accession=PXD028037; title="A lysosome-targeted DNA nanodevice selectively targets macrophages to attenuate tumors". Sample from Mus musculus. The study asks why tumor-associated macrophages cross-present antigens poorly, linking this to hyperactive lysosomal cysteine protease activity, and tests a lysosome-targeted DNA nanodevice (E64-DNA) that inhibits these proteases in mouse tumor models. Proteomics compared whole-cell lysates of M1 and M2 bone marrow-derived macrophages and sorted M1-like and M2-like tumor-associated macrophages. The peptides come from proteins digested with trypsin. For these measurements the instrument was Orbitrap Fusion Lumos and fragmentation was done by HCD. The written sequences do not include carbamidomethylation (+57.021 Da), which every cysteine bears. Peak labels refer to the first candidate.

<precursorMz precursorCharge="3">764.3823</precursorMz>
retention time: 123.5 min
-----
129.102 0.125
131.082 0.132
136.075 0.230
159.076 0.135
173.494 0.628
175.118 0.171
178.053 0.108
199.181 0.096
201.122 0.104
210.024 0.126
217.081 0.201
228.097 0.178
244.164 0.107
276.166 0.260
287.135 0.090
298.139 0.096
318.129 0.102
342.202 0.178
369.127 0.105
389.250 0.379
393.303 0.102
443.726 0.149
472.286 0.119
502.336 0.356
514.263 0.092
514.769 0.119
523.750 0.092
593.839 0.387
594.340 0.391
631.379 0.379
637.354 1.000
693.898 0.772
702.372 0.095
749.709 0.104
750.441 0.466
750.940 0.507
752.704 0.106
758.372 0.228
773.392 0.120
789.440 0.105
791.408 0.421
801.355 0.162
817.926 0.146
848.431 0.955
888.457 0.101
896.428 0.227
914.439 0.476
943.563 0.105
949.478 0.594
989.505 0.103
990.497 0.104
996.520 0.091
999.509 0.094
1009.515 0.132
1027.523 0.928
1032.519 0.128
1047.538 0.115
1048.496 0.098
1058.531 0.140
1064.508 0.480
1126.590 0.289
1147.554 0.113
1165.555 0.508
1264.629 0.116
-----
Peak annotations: 175.118 [y1]; 276.166 [y2]; 389.250 [y3]; 502.336 [y4]; 631.379 [y5]; 791.408 [y6]; 848.431 [y7]; 949.478 [y8]; 1064.508 [y9]; 1165.555 [y10]; 1264.629 [y11]; 159.076 [b2]; 287.135 [b3]; 801.355 [b7]; 914.439 [b8]; 1027.523 [b9]; 514.263 [b9(2+)]; 1126.590 [b10]; 773.392 [y6-H2O]; 523.750 [y9-H2O(2+)]; 1147.554 [y10-H2O]; 1058.531 [y18-NH3(2+)]; 896.428 [b8-H2O]; 1009.515 [b9-H2O]; 131.082 [a2]; 758.372 [precursor-H2O(3+)]; 201.122 [internal VT]; 217.081 [internal TD]; 318.129 [internal TDT]
Call: SAQFEHTLLVTDTGCEILTR
Confidence in the match: 0.99
Mods: only the fixed ones
Elemental formula: C98H159N27O34S
Calculated mass: 2290.1263 Da
Share of listed intensity explained: 53%
Bond coverage: 15 of 19
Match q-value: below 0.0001